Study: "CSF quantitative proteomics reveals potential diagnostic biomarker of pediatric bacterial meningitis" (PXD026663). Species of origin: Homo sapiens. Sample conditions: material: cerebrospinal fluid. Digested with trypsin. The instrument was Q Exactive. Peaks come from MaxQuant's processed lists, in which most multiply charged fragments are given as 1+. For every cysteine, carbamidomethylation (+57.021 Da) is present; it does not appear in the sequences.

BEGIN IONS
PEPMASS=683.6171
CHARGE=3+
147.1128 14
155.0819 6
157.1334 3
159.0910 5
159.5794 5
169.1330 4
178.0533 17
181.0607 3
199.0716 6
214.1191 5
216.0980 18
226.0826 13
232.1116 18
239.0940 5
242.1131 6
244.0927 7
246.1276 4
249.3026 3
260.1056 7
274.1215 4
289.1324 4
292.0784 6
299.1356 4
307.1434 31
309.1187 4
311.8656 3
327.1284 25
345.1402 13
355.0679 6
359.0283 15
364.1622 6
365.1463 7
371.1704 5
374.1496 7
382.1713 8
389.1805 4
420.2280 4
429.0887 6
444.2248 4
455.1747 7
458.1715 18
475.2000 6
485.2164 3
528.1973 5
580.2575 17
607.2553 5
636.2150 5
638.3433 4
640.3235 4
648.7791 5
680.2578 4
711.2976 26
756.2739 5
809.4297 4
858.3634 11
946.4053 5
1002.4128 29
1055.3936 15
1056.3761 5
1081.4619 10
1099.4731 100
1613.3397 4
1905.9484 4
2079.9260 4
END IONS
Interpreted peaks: 147.1128 is y(1), 307.1434 is y(2), 420.2280 is y(3), 580.2575 is y(4), 711.2976 is y(5), 858.3634 is y(6), 1002.4128 is y(8), 1099.4731 is y(9), 244.0927 is b(2), 345.1402 is b(3), 636.2150 is b(5), 289.1324 is y(2)-H2O, 1081.4619 is y(9)-H2O, 648.7791 is y(11)-H2O++, 226.0826 is b(2)-H2O, 327.1284 is b(3)-H2O, 458.1715 is b(4)-H2O, 216.0980 is a(2), 155.0819 is internal PG, 214.1191 is internal VN, 232.1116 is internal CV-CO, 242.1131 is internal PGS, 246.1276 is internal CI-CO, 260.1056 is internal CV, 274.1215 is internal CI, 292.0784 is internal MC, 374.1496 is internal CVN, 389.1805 is internal PGSF, 475.2000 is internal CVNT, 680.2578 is internal PGSFMC
Suggested sequence: ENTMCVNTPGSFMCICK
Confidence in the match: 99%
Molecular formula: C82H133N23O28S5
Calculated mass: 2047.8294 Da
Backbone bonds with an ion: 11 of 16
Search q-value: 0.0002
Protein's organism: Homo sapiens
Observed mass: 2047.829 Da
Order not shown by the fragments: E1-N2, M4-C5, V6-T8, G10-S11